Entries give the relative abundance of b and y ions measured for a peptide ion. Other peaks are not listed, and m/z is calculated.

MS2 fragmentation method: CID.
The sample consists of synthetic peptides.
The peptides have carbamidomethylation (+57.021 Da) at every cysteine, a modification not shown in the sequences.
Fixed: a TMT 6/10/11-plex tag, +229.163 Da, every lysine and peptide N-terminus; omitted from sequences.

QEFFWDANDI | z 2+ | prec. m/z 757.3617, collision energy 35
247.129 21 y2
358.229 42 b1
361.172 73 y3
432.209 62 y4
487.271 104 b2
547.236 323 y5
634.340 468 b3
733.315 281 y6
781.408 635 b4
880.384 125 y7
967.488 999 b5
1027.452 42 y8
1082.514 291 b6
1153.552 229 b7
1156.495 31 y9
1267.594 114 b8
1382.621 62 b9

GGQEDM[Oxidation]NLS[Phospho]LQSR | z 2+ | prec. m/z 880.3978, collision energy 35
262.151 20 y2
287.192 10 b1
344.213 20 b2
390.210 90 y3
472.272 50 b3
503.294 250 y4
580.244 20 y9^2
601.314 120 b4
644.766 40 y10^2
670.292 110 y5
708.795 50 y11^2
716.341 999 b5
737.306 30 y12^2
783.376 90 y6
863.377 280 b6
897.419 20 y7
977.420 80 b7
1044.454 270 y8
1090.504 150 b8
1159.481 280 y9
1257.502 10 b9
1288.524 20 y10
1416.583 40 y11
1473.604 20 y12
1498.645 60 b11
1585.677 40 b12

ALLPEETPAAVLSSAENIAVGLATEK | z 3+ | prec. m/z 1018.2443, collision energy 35
301.207 67 b1
376.276 549 y1
395.747 33 y5^2
414.291 166 b2
473.792 83 y7^2
505.318 166 y2
527.375 483 b3
565.853 67 y9^2
606.366 333 y3
622.874 33 y10^2
624.428 50 b4
677.403 383 y4
687.396 100 y11^2
722.914 100 y12^2
753.471 133 b5
766.430 33 y13^2
790.487 383 y5
809.946 50 y14^2
847.509 999 y6
866.488 117 y15^2
882.513 483 b6
916.022 83 y16^2
946.577 200 y7
951.541 133 y17^2
983.561 400 b7
987.059 383 y18^2
1035.586 67 y19^2
1080.614 67 b8
1130.698 166 y9
1150.631 100 y21^2
1151.651 83 b9
1215.152 50 y22^2
1222.688 166 b10
1244.741 133 y10
1320.221 133 y24^2
1321.756 316 b11
1373.784 67 y11
1376.763 17 y25^2
1434.841 183 b12
1521.873 100 b13
1531.853 33 y13
1608.905 33 b14
1679.942 67 b15
1808.984 17 b16

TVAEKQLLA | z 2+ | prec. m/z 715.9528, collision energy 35
331.218 60 b1
430.286 70 b2
494.316 90 b5^2
501.323 50 b3
550.847 20 y8^2
558.345 280 b6^2
614.887 549 b7^2
630.366 100 b4
671.429 999 b8^2
801.540 90 y5
930.582 50 y6
987.624 20 b5
1001.619 110 y7
1100.688 60 y8